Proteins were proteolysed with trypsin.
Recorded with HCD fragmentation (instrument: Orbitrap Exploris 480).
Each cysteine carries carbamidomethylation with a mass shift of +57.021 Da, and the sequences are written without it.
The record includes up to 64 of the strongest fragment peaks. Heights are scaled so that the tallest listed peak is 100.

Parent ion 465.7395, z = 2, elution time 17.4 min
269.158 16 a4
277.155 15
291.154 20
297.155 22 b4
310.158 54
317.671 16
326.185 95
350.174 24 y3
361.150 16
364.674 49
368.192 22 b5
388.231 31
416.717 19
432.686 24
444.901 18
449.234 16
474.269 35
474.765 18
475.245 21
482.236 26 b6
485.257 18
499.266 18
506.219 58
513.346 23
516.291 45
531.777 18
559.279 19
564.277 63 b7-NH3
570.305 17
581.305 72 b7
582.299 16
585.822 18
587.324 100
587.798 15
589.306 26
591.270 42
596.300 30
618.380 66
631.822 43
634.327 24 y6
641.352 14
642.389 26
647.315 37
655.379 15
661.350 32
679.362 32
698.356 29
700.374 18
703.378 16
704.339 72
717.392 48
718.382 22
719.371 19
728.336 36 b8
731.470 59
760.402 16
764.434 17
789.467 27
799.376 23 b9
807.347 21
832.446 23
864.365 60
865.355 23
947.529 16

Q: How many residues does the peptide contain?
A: Length: 10 residues.

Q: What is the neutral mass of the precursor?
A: Subtract 1.00728 from the m/z and multiply the result by 2: 929.464 Da.

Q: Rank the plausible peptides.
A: GPAAANVM(+15.99)AI [near certain]

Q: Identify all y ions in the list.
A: y3 and y6.

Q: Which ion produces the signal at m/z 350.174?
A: Assignment for m/z 350.174: y3, i.e. the last 3 residues (MAI), charge 1+.

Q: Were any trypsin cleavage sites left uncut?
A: Missed sites: 0.

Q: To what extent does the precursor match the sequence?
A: From the calculated m/z, 465.7393, an error of +0.4 ppm follows.